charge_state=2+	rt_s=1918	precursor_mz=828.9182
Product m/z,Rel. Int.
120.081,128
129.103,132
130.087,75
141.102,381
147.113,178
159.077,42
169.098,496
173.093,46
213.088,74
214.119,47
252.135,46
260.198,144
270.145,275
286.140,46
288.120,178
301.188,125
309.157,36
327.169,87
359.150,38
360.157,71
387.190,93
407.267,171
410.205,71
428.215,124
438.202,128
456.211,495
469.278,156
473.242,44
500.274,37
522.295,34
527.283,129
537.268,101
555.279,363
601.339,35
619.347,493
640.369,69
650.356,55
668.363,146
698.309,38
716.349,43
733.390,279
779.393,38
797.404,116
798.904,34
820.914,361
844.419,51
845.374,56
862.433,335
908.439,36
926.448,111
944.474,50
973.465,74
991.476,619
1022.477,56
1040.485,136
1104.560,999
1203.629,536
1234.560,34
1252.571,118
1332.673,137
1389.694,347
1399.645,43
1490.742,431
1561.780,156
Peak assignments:
147.11 → y1 +K
301.19 → y3 +PG
469.28 → y5 +PA
214.12 → b2 +VN
129.10 → y1-18
130.09 → y1-17
120.08 → imm. F
Proposed peptides:
  VNAEDAINDFVPAPGK (high, 90%)
PTMs: none; Chemical formula: C73H113N19O25; Calculated mass: 1655.8155 Da; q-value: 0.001; Protein match: Pyruvate carboxylase subunit A (pycA, Q6M0D0); Protein positions: 338-353; Protein's organism: Methanococcus maripaludis; Residues the ladder does not order: V1-N2, A3-V11, P12-A13, P14-G15

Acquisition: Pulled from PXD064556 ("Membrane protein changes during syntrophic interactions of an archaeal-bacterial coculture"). Species in the dataset: Nitratidesulfovibrio vulgaris str. Hildenborough and Methanococcus maripaludis S2. Recorded for this sample: treatment: monoculture; material: whole cells; medium: CCMA medium, anaerobic, 37 °C; time: stationary phase. Proteins were proteolysed with trypsin. MS instrument: Orbitrap Exploris 480 | fragmentation: HCD.